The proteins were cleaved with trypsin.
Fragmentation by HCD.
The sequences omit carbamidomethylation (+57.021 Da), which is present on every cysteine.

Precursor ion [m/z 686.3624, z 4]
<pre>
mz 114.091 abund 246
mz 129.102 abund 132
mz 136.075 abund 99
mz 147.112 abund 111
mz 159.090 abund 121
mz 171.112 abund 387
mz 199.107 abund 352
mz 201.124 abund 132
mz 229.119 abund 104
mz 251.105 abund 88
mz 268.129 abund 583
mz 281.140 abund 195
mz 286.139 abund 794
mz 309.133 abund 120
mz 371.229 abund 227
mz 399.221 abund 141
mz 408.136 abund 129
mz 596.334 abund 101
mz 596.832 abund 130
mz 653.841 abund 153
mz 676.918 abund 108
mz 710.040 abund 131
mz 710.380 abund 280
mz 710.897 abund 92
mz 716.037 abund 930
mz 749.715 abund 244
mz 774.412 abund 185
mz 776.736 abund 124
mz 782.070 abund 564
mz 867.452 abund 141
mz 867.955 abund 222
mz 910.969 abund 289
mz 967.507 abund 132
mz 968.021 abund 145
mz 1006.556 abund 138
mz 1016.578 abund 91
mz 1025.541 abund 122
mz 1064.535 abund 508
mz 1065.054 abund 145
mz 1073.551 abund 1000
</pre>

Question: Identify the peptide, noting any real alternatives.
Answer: [+42.0106]-VSGLPTPDLSWQLDGKPVRPDSAHK
P(correct): 0.99
Other candidates: none

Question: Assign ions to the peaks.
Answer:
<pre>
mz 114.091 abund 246 [a1]
mz 129.102 abund 132 [y1-H2O]
mz 136.075 abund 99 [?]
mz 147.112 abund 111 [y1]
mz 159.090 abund 121 [imm(W)]
mz 171.112 abund 387 [internal-GL]
mz 199.107 abund 352 [internal-PT]
mz 201.124 abund 132 [a2]
mz 229.119 abund 104 [b2]
mz 251.105 abund 88 [?]
mz 268.129 abund 583 [b3-H2O]
mz 281.140 abund 195 [?]
mz 286.139 abund 794 [b3]
mz 309.133 abund 120 [?]
mz 371.229 abund 227 [a4]
mz 399.221 abund 141 [b4]
mz 408.136 abund 129 [?]
mz 596.334 abund 101 [y11++]
mz 596.832 abund 130 [y11++ M+1]
mz 653.841 abund 153 [y12++]
mz 676.918 abund 108 [?]
mz 710.040 abund 131 [?]
mz 710.380 abund 280 [y13++]
mz 710.897 abund 92 [?]
mz 716.037 abund 930 [y19+++]
mz 749.715 abund 244 [y20+++]
mz 774.412 abund 185 [y14++]
mz 776.736 abund 124 [?]
mz 782.070 abund 564 [y21+++]
mz 867.452 abund 141 [y15++]
mz 867.955 abund 222 [y15++ M+1]
mz 910.969 abund 289 [y16++]
mz 967.507 abund 132 [y17++]
mz 968.021 abund 145 [?]
mz 1006.556 abund 138 [y9]
mz 1016.578 abund 91 [?]
mz 1025.541 abund 122 [?]
mz 1064.535 abund 508 [y19-H2O++]
mz 1065.054 abund 145 [y19-NH3++]
mz 1073.551 abund 1000 [y19++]
</pre>